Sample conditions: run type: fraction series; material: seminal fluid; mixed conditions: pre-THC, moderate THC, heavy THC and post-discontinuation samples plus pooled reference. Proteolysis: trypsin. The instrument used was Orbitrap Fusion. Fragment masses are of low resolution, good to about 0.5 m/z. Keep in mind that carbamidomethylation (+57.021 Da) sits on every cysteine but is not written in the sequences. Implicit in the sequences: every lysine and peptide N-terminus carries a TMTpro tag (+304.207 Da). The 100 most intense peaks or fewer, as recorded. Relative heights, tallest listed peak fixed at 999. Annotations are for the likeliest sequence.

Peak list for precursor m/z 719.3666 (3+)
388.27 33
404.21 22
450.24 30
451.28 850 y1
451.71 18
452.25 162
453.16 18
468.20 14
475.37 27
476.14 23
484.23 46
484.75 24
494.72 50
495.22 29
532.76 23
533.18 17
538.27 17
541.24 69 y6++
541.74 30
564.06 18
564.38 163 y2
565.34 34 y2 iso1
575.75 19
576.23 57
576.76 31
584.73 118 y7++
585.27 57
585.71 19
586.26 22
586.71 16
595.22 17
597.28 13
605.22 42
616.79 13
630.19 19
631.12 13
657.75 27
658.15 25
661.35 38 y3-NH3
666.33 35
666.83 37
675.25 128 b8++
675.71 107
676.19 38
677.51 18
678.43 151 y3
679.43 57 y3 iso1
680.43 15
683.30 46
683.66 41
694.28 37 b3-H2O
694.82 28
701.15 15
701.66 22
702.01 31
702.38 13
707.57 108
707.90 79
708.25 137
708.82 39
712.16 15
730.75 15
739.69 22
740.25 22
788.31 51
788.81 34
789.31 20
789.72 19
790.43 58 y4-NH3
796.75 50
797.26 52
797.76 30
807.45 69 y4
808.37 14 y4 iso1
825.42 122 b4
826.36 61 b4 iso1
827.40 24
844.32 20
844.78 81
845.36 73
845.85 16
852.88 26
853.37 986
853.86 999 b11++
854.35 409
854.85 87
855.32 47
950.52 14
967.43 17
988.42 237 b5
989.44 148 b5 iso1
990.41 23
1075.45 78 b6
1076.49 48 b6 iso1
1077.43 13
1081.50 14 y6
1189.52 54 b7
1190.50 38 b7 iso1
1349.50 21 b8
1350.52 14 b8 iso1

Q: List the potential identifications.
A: YEDLYSNCENLK
Reliability: 99%